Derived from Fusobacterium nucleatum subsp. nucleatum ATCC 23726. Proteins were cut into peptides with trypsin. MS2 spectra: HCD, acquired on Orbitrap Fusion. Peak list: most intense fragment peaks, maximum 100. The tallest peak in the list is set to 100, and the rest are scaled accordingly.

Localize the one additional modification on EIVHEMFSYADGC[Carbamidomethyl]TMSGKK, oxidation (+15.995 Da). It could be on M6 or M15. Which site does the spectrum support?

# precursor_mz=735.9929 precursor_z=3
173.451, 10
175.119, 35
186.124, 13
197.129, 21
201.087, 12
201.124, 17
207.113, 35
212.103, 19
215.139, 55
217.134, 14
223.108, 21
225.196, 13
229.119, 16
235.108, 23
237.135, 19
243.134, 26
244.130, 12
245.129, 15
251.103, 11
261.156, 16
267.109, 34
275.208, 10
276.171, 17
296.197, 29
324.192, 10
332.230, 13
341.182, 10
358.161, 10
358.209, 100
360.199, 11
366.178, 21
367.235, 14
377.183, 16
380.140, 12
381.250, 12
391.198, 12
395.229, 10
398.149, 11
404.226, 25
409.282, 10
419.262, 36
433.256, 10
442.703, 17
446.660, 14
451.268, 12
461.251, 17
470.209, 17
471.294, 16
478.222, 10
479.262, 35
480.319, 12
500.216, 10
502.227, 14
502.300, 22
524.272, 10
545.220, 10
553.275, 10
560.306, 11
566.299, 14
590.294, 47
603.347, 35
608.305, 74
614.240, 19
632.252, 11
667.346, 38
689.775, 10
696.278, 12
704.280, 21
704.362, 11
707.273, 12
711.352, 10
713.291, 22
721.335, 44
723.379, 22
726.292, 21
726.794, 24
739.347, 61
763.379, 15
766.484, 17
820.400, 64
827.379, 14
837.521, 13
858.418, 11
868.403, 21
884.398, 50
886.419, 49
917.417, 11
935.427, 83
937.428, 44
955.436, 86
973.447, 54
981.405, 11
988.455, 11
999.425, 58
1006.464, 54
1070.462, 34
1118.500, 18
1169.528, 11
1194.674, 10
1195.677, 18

The answer is M15, corresponding to EIVHEMFSYADGC[Carbamidomethyl]TM[Oxidation]SGKK. The assignment to M15 agrees with b6 at 739.347, b8 at 973.447 and y9 at 999.425, while the assignment to M6 does not.

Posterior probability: 0.99
Peak labels:
mz,ion
215.14,a2
243.13,b2
275.21,y2
324.19,b3-H2O
332.23,y3
366.18,internal-VHE
380.14,internal-HEM-H2O
398.15,internal-HEM
419.26,y4
442.70,y8(2+)
451.27,a4
461.25,b4-H2O
478.22,b8-H2O(2+)
479.26,b4
500.22,y9(2+)
502.30,y5-CH4SO
545.22,internal-HEMF
566.30,y5
590.29,b5-H2O
603.35,y6-CH4SO
608.31,b5
667.35,y6
711.35,a6
721.34,b6-H2O
739.35,b6
763.38,y7-CH4SO
820.40,y8-CH4SO
827.38,y7
858.42,a7
868.40,b7-H2O
884.40,y8
886.42,b7
935.43,y9-CH4SO
955.44,b8-H2O
973.45,b8
999.43,y9
1006.46,y10-CH4SO
1070.46,y10
1118.50,b9-H2O
1169.53,y11-CH4SO